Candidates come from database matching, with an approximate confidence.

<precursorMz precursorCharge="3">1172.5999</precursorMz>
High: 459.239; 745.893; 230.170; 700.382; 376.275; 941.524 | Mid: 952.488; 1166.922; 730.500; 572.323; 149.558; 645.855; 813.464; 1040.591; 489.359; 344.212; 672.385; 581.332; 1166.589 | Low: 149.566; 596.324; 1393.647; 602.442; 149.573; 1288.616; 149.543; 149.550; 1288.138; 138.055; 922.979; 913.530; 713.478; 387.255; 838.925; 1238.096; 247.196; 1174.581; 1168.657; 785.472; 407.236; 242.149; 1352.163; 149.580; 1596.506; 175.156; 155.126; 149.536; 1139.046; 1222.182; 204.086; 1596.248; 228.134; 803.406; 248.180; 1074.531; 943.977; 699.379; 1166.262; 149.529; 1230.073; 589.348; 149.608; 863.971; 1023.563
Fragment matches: 228.134 int. QV, 230.170 whole tag, 242.149 int. LQ, 344.212 b(1), 376.275 y(1), 459.239 b(2), 489.359 y(2), 572.323 b(3), 581.332 y(7)++, 602.442 y(3), 645.855 y(8)++, 672.385 a(4), 700.382 b(4), 713.478 y(4)-NH3, 730.500 y(4), 745.893 y(10)++, 785.472 a(5), 803.406 y(11)++, 813.464 b(5), 838.925 y(12)++, 913.530 a(6), 941.524 b(6), 943.977 y(14)-NH3++, 952.488 y(14)++, 1023.563 b(7)-NH3, 1040.591 b(7), 1166.262 parent-H2O+++, 1166.589 parent-NH3+++, 1166.922 parent-NH3+++ iso1, 1168.657 b(8), 1238.096 y(19)++
Putative peptide: [TMT6plex]-NDLQLQVQAEQDNLADAEERC[Carbamidomethyl]DQLIK[TMT6plex] as its M+1 isotope
Chance of being right: 30%
Other contenders: [TMT6plex]-NDLQLQVQAEQ[Deamidated]DNLADAEERC[Carbamidomethyl]DQLIK[TMT6plex] - 30%; [TMT6plex]-NDLQLQVQAEQDN[Deamidated]LADAEERC[Carbamidomethyl]DQLIK[TMT6plex] - 30%
Precursor neutral mass: 3514.778 Da (M+1 peak)

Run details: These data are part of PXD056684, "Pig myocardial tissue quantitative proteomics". The sample was obtained from Sus scrofa domesticus. Conditions of this sample: strain: Large White; material: myocardial tissue. Enzyme used for proteolysis: trypsin. Mass spectrometer: Orbitrap Fusion. Fragmentation method: HCD.